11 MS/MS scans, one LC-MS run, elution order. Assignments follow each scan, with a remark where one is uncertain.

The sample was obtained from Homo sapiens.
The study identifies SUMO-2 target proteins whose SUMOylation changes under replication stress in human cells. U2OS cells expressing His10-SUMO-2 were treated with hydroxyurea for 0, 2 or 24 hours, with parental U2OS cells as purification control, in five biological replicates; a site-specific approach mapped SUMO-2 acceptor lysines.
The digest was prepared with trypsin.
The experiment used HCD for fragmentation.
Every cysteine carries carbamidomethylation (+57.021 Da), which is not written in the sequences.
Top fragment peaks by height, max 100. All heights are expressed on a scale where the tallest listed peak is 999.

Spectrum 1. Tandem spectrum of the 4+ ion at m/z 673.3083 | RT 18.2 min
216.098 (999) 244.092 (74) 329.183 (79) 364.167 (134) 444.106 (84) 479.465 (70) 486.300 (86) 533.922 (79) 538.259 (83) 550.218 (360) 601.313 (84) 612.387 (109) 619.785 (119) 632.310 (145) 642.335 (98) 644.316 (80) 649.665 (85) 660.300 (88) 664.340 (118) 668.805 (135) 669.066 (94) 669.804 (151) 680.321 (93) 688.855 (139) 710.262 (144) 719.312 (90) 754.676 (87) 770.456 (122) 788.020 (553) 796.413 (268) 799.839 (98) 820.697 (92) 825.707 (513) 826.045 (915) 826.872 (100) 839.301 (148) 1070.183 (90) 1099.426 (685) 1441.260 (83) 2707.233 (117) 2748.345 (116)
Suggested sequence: SQLTSHQRTHTGEKPYECGECGK - 90%
Mods: only the fixed ones
Molecular formula: C109H172N36O40S2
Mass error: +2.5 ppm
Explained intensity: 63%
Protein's organism: Homo sapiens
Residues the ladder does not order: S1-Q2, T4-K14, P15-Y16, C18-E20, C21-K23
Ion assignments:
y3	364.17
y6	710.26
y7	839.30
y9	1099.43
y9 2+	550.22
y20 3+	788.02
y21 3+	825.71
b2	216.10
b3	329.18
b14 2+	796.41
precursor-H2O 4+	668.81
y21 3+ iso1	826.05

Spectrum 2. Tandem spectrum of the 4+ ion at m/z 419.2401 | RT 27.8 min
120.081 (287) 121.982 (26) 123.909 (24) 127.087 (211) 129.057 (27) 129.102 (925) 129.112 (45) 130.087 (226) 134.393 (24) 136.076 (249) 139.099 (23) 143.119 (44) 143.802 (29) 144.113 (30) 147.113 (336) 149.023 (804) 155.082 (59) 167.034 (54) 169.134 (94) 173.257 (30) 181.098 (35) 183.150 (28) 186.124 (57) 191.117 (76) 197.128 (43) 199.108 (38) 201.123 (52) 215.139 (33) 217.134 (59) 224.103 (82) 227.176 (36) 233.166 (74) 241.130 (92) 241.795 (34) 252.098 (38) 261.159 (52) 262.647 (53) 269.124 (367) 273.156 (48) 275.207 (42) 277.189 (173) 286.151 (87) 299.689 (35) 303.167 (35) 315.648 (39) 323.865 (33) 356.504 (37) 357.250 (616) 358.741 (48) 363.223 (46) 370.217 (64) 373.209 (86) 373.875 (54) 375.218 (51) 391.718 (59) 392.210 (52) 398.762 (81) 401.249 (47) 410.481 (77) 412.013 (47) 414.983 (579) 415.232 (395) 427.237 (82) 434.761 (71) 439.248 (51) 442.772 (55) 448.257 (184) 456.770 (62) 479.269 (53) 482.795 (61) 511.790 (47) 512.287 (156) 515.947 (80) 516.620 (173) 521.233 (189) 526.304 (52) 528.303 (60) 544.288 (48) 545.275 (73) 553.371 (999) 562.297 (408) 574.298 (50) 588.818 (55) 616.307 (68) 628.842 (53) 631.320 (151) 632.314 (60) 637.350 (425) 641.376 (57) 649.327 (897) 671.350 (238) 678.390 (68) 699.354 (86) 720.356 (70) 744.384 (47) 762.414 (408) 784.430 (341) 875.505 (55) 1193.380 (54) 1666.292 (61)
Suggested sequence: KSGKPGPFLLSGSRDK - 99%
Mods: none
Molecular formula: C74H124N22O22
Mass error: +3.1 ppm
Explained intensity: 44%
Protein's organism: Homo sapiens
Residues the ladder does not order: S2-G3, G12-S13, R14-D15
Ion assignments:
y1	147.11
y5	562.30
y6	649.33
y7	762.41
y8	875.51
y9 2+	511.79
y10 3+	373.88
y11 2+	588.82
y12 2+	637.35
y15 3+	515.95
b3	273.16
b4	401.25
b9 2+	456.77
b13 2+	628.84
y1-H2O	129.10
y1-NH3	130.09
y5-H2O	544.29
y5-NH3	545.28
y6-H2O	631.32
b2-NH3	199.11
b8-NH3 2+	391.72
b9-NH3 2+	448.26
precursor-NH3 4+	414.98
internal GPFL	415.23
internal PGPFL	512.29
F immonium	120.08

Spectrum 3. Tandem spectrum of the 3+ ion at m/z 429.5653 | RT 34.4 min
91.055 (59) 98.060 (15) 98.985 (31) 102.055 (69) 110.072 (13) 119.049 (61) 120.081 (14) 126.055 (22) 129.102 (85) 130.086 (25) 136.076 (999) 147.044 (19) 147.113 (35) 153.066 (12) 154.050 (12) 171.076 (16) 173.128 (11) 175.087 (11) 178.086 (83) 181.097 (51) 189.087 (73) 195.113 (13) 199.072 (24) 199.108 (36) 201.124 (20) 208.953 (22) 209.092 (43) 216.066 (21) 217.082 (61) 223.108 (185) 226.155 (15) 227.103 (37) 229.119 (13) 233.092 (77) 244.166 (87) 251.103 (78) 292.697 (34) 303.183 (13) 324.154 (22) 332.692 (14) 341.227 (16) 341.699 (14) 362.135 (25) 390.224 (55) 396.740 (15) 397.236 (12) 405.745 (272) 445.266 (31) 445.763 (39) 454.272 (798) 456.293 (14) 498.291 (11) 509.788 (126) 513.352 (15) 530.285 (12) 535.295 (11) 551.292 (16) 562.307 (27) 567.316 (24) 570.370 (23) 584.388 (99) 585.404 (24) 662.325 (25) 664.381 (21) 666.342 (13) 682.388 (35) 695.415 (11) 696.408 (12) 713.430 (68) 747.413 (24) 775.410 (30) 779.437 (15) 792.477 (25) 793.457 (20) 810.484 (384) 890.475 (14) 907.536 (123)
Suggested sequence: YSEPPEARIPK - 99%
Mods: none
Molecular formula: C58H91N15O18
Mass error: +5.8 ppm
Explained intensity: 83%
Protein's organism: Homo sapiens
Residues the ladder does not order: R8-I9
Ion assignments:
y1	147.11
y2	244.17
y4	513.35
y5	584.39
y5 2+	292.70
y6	713.43
y7	810.48
y7 2+	405.75
y8	907.54
y8 2+	454.27
y8 3+	303.18
y10 2+	562.31
b2	251.10
y1-H2O	129.10
y1-NH3	130.09
y2-H2O	226.16
y6-H2O	695.42
y6-NH3	696.41
y7-H2O	792.48
y7-NH3	793.46
y7-H2O 2+	396.74
y7-NH3 2+	397.24
y8-H2O 2+	445.27
y8-NH3 2+	445.76
y9-H2O 2+	509.79
b2-H2O	233.09
b3-H2O	362.14
a2	223.11
internal SE-CO	189.09
internal PP	195.11
internal SE-H2O	199.07
internal EP-CO	199.11
internal EP-H2O	209.09
internal SE	217.08
internal EP	227.10
internal EPP	324.15
internal ARI	341.23
internal PPEAR	551.29
internal PPEARI	664.38
E immonium	102.06
Y immonium	136.08

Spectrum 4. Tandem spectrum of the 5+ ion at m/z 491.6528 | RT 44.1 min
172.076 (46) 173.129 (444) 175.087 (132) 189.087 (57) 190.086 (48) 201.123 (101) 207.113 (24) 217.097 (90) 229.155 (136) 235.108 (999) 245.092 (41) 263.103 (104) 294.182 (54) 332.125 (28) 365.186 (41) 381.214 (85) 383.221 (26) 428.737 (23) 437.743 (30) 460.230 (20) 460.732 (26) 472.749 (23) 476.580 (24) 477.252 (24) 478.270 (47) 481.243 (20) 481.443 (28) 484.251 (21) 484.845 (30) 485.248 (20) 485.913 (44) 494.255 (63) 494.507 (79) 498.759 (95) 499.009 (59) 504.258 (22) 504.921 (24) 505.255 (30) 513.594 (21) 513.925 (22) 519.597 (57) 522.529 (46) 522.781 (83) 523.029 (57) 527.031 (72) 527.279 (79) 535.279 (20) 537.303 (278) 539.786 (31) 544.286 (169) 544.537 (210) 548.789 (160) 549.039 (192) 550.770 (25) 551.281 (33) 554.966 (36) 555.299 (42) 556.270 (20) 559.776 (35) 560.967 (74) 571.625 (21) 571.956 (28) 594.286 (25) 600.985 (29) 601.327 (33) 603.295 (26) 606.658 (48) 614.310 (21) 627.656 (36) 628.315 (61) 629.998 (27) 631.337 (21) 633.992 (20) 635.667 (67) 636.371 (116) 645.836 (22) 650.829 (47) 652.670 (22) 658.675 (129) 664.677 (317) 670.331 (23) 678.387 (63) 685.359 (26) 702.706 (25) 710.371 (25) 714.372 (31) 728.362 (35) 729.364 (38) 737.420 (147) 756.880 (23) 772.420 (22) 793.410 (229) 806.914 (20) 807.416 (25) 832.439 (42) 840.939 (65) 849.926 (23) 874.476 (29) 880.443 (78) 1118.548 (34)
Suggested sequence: DFSLSSHHQRGQSLHTVGVSFK - 99%
Mods: none
Molecular formula: C107H164N34O33
Mass error: +3.1 ppm
Explained intensity: 36%
Protein's organism: Homo sapiens
Residues the ladder does not order: D1-F2, S3-L4, Q9-L14, G18-V19, F21-K22
Ion assignments:
y2	294.18
y3	381.21
y5	537.30
y6	636.37
y7	737.42
y8	874.48
y8 2+	437.74
y14 2+	772.42
y15 3+	560.97
y16 3+	606.66
y17 3+	635.67
y18 3+	664.68
b2	263.10
y8-H2O 2+	428.74
y15-NH3 2+	832.44
b2-H2O	245.09
b3-H2O	332.13
a2	235.11
precursor 4+	614.31

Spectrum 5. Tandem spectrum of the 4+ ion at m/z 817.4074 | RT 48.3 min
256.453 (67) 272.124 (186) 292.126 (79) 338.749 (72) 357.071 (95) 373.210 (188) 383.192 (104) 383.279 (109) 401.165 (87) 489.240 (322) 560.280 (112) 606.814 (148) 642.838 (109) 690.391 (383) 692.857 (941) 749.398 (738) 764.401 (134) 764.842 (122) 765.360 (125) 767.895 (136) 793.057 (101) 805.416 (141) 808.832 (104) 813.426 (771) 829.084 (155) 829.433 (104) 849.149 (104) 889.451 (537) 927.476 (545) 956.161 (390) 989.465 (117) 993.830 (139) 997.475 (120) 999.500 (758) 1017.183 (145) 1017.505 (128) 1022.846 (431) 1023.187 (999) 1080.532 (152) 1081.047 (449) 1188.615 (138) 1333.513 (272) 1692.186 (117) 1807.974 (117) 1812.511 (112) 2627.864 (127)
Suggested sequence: AEAESLYQSKYEELQITAGRHGDSVRNSK - 90%
Mods: none
Molecular formula: C138H220N42O50
Mass error: +1.3 ppm
Explained intensity: 59%
Protein's organism: Homo sapiens
Residues the ladder does not order: A1-E2, S5-L6, Y7-K10, Y11-E13, T17-A18, G19-R20, H21-G22, S24-K29
Ion assignments:
y6	690.39
y7	805.42
y9	999.50
y11 2+	606.81
y13 2+	692.86
y14 2+	749.40
y15 2+	813.43
y19 2+	1080.53
y23 3+	889.45
y25 3+	956.16
y27 3+	1022.85
b3	272.12
b4	401.17
b13 2+	764.84
y27 3+ iso1	1023.19

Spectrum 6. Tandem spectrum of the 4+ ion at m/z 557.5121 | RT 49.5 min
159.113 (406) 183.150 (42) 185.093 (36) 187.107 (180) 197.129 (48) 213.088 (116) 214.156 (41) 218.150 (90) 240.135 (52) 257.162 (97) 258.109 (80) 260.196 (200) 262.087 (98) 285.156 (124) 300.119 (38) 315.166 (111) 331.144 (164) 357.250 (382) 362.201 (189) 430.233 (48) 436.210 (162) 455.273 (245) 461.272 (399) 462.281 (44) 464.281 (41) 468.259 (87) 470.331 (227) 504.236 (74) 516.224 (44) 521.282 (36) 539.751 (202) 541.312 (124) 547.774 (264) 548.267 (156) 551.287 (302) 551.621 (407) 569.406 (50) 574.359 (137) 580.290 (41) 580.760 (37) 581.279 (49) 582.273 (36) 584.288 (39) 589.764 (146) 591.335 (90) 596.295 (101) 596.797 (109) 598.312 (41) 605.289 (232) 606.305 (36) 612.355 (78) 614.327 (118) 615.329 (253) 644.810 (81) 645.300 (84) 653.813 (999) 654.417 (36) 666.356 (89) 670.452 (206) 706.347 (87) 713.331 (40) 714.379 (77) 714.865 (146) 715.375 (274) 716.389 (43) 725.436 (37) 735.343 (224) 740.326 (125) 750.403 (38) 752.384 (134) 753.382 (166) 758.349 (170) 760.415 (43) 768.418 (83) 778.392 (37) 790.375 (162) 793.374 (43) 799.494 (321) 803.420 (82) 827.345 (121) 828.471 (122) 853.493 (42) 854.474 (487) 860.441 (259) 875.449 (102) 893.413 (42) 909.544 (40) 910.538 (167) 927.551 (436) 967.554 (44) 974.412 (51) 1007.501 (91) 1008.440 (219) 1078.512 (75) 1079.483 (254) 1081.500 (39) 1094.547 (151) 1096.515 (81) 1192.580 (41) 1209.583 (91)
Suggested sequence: LGCINAEYPDSFGHYREAK - 99%
Mods: only the fixed ones
Molecular formula: C98H143N27O31S
Mass error: +1.3 ppm
Explained intensity: 25%
Protein's organism: Homo sapiens
Residues the ladder does not order: L1-C3, I4-E7, Y15-E17, A18-K19
Ion assignments:
y2	218.15
y5	666.36
y6	803.42
y7	860.44
y8	1007.50
y9	1094.55
y9 2+	547.77
y10	1209.58
y10 2+	605.29
y11 2+	653.81
y11 3+	436.21
y12 2+	735.34
b3	331.14
b7	758.35
y11-H2O 2+	644.81
y11-NH3 2+	645.30
b7-H2O	740.33
internal PDS	300.12

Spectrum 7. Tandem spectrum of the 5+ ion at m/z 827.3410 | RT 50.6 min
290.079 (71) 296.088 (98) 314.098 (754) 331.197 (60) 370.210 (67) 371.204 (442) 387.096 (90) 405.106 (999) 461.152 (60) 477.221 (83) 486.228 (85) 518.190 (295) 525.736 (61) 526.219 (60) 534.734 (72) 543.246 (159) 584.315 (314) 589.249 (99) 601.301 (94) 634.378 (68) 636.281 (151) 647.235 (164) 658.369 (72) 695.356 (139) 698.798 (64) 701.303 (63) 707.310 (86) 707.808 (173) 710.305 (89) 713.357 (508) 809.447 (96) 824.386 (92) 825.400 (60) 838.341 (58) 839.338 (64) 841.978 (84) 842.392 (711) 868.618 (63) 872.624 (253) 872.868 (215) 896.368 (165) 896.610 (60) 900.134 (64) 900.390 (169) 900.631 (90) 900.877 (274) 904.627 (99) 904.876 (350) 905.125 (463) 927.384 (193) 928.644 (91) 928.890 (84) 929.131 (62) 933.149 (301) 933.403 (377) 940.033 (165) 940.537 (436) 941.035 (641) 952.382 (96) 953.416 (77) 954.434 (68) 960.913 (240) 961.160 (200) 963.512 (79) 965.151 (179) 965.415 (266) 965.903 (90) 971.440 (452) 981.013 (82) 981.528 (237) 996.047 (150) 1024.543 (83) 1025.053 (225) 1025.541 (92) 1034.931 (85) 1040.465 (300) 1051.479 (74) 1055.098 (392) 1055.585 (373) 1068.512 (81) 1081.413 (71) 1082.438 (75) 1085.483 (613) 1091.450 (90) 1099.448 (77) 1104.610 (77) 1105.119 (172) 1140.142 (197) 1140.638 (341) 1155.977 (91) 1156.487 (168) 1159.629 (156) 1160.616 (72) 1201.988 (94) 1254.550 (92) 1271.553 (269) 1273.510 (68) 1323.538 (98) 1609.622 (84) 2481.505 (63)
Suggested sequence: DCELENQEAHEQDGNDELKDSEEFGENEEENVHSK - 90%
Mods: only the fixed ones
Molecular formula: C165H246N48O75S
Mass error: +1.3 ppm
Explained intensity: 33%
Protein's organism: Homo sapiens
Residues the ladder does not order: D1-E3, N6-E17, L18-F24, G25-E26, N31-V32, H33-K35
Ion assignments:
y3	371.20
y5	584.32
y6	713.36
y7	842.39
y8	971.44
y8 2+	486.23
y9	1085.48
y9 2+	543.25
y11	1271.55
y11 2+	636.28
y18 3+	707.31
b3	405.11
b4	518.19
b5	647.24
y6-H2O	695.36
y7-H2O	824.39
y8-H2O	953.42
y8-H2O 2+	477.22
y9-NH3 2+	534.73
y12-NH3 2+	701.30
y18-H2O 2+	1051.48
b3-H2O	387.10
internal DSEE	461.15

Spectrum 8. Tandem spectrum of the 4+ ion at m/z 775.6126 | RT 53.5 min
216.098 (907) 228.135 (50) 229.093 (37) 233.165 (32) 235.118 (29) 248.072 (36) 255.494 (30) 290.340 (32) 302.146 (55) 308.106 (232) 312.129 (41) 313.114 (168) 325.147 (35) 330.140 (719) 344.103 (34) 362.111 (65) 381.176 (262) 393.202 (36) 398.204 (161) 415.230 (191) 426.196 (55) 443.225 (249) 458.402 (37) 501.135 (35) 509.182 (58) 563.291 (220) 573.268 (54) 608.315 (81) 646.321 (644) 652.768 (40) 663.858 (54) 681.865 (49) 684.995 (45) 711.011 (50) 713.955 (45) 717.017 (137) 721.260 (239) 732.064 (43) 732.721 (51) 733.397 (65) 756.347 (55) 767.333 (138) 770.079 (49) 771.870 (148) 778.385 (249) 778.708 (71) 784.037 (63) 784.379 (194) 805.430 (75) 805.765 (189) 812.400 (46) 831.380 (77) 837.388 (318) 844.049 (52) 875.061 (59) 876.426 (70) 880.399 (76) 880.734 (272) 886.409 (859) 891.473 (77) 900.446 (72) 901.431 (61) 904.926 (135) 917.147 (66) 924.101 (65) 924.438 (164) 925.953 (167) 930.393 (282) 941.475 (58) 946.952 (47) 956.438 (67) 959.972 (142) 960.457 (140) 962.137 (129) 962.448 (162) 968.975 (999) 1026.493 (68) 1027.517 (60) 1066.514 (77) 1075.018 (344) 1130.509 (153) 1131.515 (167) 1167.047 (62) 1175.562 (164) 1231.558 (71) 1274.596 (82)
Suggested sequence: TNNIFCSNPN[Deamidated]HRTPTLTSIYCRGCSK - 98%
Mods: deamidation on N10
Molecular formula: C128H203N41O43S3
Mass error: +3.0 ppm
Explained intensity: 66%
Protein's organism: Homo sapiens
Residues the ladder does not order: T1-N2, S7-N8, R12-T13, P14-L16, S18-I19, C21-K26
Ion assignments:
y6	767.33
y7	930.39
y9	1130.51
y10	1231.56
y13 2+	771.87
y15 2+	900.45
y16 2+	968.98
y16 3+	646.32
y17 2+	1026.49
y18 2+	1075.02
y18 3+	717.02
y20 2+	1175.56
y20 3+	784.04
y21 3+	837.39
y22 3+	886.41
y23 3+	924.10
b2	216.10
b3	330.14
b4	443.23
b20 2+	1167.05
y16-H2O 2+	959.97
y16-NH3 2+	960.46
y18-NH3 2+	1066.51
b3-H2O	312.13
b3-NH3	313.11
b4-NH3	426.20
b5-NH3	573.27
a3	302.15
a4	415.23
internal NI	228.14
internal NN	229.09
internal CS	248.07
internal FC	308.11
internal CSN-H2O	344.10
internal CSN	362.11
internal FCSN	509.18
y23 3+ iso1	924.44
y9 iso1	1131.52

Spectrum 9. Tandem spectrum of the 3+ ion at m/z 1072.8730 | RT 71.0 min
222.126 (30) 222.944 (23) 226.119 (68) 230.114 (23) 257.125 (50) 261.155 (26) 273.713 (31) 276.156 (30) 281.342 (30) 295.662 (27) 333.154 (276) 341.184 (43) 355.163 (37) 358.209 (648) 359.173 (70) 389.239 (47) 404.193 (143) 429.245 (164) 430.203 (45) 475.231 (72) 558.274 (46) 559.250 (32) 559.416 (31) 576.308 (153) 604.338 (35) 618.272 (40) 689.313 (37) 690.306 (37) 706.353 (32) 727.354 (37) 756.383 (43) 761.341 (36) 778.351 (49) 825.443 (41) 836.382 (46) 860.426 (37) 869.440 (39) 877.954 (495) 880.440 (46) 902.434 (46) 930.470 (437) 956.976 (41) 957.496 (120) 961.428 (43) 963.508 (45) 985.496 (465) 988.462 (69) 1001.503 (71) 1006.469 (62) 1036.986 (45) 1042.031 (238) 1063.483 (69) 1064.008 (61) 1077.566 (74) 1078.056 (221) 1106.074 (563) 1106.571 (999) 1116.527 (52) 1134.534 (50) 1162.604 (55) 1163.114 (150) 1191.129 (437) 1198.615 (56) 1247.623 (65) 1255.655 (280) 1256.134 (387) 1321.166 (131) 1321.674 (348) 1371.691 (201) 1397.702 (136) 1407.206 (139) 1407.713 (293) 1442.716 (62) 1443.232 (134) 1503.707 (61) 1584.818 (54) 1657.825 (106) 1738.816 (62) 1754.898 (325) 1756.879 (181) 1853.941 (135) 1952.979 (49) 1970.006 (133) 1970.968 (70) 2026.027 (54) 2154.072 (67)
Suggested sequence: FGQAATMEGIGAIGGTPPAFNRAAPGAEFAPNK - 99%
Mods: none
Molecular formula: C143H218N40O43S
Mass error: +4.6 ppm
Explained intensity: 75%
Protein's organism: Homo sapiens
Residues the ladder does not order: F1-Q3, T6-M7, G15-T16, P18-A23, P25-E28, N32-K33
Ion assignments:
y2	261.16
y3	358.21
y4	429.25
y5	576.31
y9	930.47
y10	1001.50
y16	1657.83
y17	1754.90
y17 2+	877.95
y19 2+	956.98
y20	1970.01
y20 2+	985.50
y21 2+	1042.03
y22	2154.07
y22 2+	1077.57
y23 2+	1106.07
y24 2+	1162.60
y25 2+	1191.13
y26 2+	1255.66
y28 2+	1371.69
y29 2+	1407.21
y30 2+	1442.72
b3	333.15
b4	404.19
b5	475.23
b10	1006.47
b11	1063.48
b12	1134.53
b13	1247.62
b28 2+	1321.17
y3-NH3	341.18
y17-NH3 2+	869.44
y20-NH3	1952.98
b6-H2O	558.27
b6-NH3	559.25
b7-H2O	689.31
b10-H2O	988.46
b12-H2O	1116.53
b21-H2O	1970.97
b22-H2O 2+	1064.01
internal APG	226.12
internal GQA	257.13
internal PGAE	355.16
y23 2+ iso1	1106.57
b28 2+ iso1	1321.67
y29 2+ iso1	1407.71

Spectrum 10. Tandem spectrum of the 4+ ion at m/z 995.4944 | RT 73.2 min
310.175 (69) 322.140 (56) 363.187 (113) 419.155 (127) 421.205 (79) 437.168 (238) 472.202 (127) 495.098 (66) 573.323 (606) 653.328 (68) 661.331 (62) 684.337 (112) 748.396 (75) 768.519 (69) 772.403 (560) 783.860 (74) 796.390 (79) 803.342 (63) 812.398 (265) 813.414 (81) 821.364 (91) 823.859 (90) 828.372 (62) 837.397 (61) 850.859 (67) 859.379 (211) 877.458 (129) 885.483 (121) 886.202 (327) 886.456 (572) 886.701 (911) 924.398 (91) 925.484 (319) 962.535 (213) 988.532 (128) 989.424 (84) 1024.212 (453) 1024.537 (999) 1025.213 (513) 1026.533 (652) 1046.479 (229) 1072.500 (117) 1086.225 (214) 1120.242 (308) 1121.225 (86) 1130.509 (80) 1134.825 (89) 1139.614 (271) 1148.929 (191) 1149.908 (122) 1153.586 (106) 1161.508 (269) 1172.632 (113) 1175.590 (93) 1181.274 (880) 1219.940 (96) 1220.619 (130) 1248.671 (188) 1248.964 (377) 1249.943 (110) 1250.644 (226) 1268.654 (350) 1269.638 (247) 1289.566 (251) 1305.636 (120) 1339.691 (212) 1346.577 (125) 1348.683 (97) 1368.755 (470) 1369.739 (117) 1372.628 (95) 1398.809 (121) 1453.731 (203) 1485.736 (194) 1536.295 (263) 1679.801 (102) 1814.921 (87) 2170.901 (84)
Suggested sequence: AYSDPSTGEPATYGELQQRCRPDQLTGLSLLPLSEK with an M+1 precursor - 15% / AYSDPSTGEPATYGELQQRCRPDQ[Deamidated]LTGLSLLPLSEK - 15% / AYSDPSTGEPATYGELQ[Deamidated]QRCRPDQLTGLSLLPLSEK - 15% / AYSDPSTGEPATYGELQQ[Deamidated]RCRPDQLTGLSLLPLSEK - 15%
Ion assignments, taking the likeliest candidate:
y3	363.19
y5	573.32
y13	1398.81
y27 3+	1024.21
y29 3+	1086.23
y31 3+	1148.93
y32 3+	1181.27
b3	322.14
b4	437.17
b4-H2O	419.16
y27 3+ iso1	1024.54

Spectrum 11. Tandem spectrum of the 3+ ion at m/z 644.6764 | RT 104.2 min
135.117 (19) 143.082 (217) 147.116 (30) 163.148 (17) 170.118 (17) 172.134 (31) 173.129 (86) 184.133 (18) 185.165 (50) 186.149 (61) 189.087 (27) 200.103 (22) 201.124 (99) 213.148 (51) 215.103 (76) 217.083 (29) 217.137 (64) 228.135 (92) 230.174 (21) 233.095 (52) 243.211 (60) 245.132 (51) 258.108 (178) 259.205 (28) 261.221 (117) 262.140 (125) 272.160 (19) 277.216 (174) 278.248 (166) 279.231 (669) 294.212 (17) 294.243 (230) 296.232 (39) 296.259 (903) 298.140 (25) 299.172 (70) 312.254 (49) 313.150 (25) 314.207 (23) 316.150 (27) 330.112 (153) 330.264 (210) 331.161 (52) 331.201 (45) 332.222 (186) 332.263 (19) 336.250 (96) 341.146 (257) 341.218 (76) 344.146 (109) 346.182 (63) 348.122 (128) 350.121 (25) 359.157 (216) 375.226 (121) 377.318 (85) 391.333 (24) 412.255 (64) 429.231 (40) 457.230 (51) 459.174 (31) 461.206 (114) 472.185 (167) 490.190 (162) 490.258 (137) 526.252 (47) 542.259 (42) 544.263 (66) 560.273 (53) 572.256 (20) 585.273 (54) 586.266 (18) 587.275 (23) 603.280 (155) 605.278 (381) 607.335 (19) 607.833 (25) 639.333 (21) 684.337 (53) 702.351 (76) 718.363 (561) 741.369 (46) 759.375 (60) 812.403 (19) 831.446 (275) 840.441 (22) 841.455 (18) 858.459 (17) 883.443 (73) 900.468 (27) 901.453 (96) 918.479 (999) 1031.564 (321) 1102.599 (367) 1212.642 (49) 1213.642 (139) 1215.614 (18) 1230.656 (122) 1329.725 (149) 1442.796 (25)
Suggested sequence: [Carbamyl]-VDTMIVQAISLLDDLDK - 90%
Mods: carbamylation on the N-terminus
Molecular formula: C83H142N20O30S
Mass error: +7.9 ppm
Explained intensity: 60%
Protein's organism: Homo sapiens
Residues the ladder does not order: M4-I5, D16-K17
Ion assignments:
y2	262.14
y3	375.23
y5	605.28
y6	718.36
y7	831.45
y8	918.48
y9	1031.56
y10	1102.60
y11	1230.66
y12	1329.73
b1	143.08
b2	258.11
b3	359.16
b5	603.28
b6	702.35
b8	901.45
y8-H2O	900.47
y11-H2O	1212.64
y11-NH3	1213.64
b3-H2O	341.15
b4-H2O	472.19
b5-H2O	585.27
b6-H2O	684.34
b7-H2O	812.40
b8-H2O	883.44
a3	331.16
internal IS-CO	173.13
internal DT-CO	189.09
internal QA	200.10
internal IS	201.12
internal DT	217.08
internal MI-CO	217.14
internal VQ	228.14
internal TM	233.10
internal MI	245.13
internal AIS	272.16
internal VQA	299.17
internal ISL	314.21
internal DTM-H2O	330.11
internal IVQ	341.22
internal LDD	344.15
internal TMI	346.18
internal DTM	348.12
internal IVQA	412.26
internal SLLD	429.23
internal LLDD	457.23
internal DDLD	459.17
internal DTMI	461.21